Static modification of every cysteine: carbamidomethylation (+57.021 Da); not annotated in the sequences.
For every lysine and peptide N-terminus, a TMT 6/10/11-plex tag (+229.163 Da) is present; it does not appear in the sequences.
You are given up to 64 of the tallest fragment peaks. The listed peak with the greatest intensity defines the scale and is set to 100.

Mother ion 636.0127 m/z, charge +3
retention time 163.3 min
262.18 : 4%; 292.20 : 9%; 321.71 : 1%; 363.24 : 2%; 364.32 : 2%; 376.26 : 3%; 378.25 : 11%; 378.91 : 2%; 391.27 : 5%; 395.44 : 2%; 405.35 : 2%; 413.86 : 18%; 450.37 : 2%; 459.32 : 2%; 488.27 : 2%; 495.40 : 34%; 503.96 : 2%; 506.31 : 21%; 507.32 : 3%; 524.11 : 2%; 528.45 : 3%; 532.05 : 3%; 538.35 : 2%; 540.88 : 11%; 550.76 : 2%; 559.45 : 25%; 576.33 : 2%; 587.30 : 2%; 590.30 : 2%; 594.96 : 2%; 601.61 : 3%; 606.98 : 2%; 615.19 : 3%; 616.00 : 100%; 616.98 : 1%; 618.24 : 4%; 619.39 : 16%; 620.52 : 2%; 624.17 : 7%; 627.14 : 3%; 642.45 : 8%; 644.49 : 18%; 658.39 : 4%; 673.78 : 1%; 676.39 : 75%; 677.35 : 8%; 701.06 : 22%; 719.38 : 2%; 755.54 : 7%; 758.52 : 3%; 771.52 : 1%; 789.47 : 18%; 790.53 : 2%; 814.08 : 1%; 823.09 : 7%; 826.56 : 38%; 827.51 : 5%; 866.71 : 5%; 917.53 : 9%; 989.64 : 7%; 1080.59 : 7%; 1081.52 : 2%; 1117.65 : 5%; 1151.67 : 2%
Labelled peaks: 262.18 [y2], 378.25 [b5^2+], 391.27 [y3], 413.86 [b6^2+], 459.32 [y8^2+], 488.27 [y4-H2O], 495.40 [b7^2+], 506.31 [y4], 507.32 [y4 13C], 528.45 [b3], 540.88 [y9^2+], 559.45 [b8^2+], 606.98 [b9-H2O^2+], 616.00 [b9^2+], 619.39 [y5], 620.52 [y5 13C], 642.45 [b4], 644.49 [b10^2+], 658.39 [y6-H2O], 676.39 [y6], 677.35 [y6 13C], 701.06 [b11^2+], 755.54 [b5], 758.52 [b12^2+], 789.47 [y7], 790.53 [y7 13C], 823.09 [b13^2+], 826.56 [b6], 827.51 [b6 13C], 866.71 [b14^2+], 917.53 [y8], 989.64 [b7], 1080.59 [y9], 1081.52 [y9 13C], 1117.65 [b8], 1151.67 [y10]
Putative IDs: {"GLQNLAYQLGLDESR": "99%"}
Modified residues: only the fixed ones | Formula: C80[13C]4H137N22[15N]O27 | Mass error: +0.2 ppm | Share of listed intensity explained: 88% | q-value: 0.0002 | Protein's organism: Homo sapiens | Precursor neutral mass: 1905.016 Da | Stretches of unproven order: G1-Q3

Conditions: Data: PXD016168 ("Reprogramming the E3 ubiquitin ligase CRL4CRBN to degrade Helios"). The sample is from Homo sapiens. Sample conditions: run type: fraction series; strain: Jurkat; material: cells; health: T-cell acute lymphoblastic leukemia cell line; time: 4 hours; tmt channels: vehicle (DMSO) x3, ALV1 1 µM, ALV2 1 µM; fraction: 23. The enzyme used for digestion was trypsin. The measurements used Orbitrap Fusion Lumos as the mass spectrometer and CID for fragmentation. Fragments were measured at unit resolution, so match them within 0.5 m/z.